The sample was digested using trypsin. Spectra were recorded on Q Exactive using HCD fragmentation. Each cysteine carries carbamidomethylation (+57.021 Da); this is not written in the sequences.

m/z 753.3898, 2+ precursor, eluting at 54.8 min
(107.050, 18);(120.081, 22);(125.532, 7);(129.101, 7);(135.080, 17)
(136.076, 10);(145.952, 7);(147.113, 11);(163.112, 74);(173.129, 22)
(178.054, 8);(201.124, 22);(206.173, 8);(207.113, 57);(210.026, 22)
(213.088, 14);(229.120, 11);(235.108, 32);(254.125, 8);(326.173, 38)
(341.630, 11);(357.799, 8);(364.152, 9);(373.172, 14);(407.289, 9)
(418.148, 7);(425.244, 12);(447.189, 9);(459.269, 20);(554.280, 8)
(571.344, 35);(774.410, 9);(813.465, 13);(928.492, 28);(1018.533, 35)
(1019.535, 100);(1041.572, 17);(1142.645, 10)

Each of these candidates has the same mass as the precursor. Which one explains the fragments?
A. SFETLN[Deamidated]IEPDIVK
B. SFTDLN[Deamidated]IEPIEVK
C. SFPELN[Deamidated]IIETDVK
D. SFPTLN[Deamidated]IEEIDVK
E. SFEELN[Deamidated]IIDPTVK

SFETLN[Deamidated]IEPDIVK, listed as A. Match counts for b and y ions: 8 for A, 2 for B, 2 for C, 3 for D and 4 for E.

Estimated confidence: secure
Assignments: immonium F = 120.081, y_1-H2O = 129.101, y_1 = 147.113, a_2 = 207.113, b_2 = 235.108, internal-PDI = 326.173, b_3 = 364.152, b_4-H2O = 447.189, y_5 = 571.344, y_7 = 813.465, y_8 = 928.492, y_9 = 1041.572, y_10 = 1142.645